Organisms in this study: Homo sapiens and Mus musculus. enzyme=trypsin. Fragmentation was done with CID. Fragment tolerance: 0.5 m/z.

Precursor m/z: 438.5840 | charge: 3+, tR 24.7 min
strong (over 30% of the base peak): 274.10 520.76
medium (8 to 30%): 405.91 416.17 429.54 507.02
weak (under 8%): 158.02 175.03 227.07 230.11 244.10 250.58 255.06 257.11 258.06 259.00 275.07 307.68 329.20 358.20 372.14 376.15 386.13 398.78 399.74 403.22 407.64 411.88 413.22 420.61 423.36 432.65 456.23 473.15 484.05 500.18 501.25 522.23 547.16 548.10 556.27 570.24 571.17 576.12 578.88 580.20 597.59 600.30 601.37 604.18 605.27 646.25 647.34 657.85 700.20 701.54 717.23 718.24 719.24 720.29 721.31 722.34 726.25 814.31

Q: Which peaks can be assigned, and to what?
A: 175.03 [y1 +R], 274.10 [y2 +V], 403.22 [y3 +E], 500.18 [y4 +P], 250.58 [y4++], 258.06 [b2++ +(+229.16)-RE], 372.14 [b4++ +VE], 407.64 [b5++ +A], 520.76 [b7++ +PE], 570.24 [b8++ +V], 158.02 [y1-NH3], 358.20 [a1]

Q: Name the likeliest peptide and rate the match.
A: (+229.16)-REVEAPEVR (near certain)

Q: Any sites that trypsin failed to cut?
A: Count: 1. Location: after R1.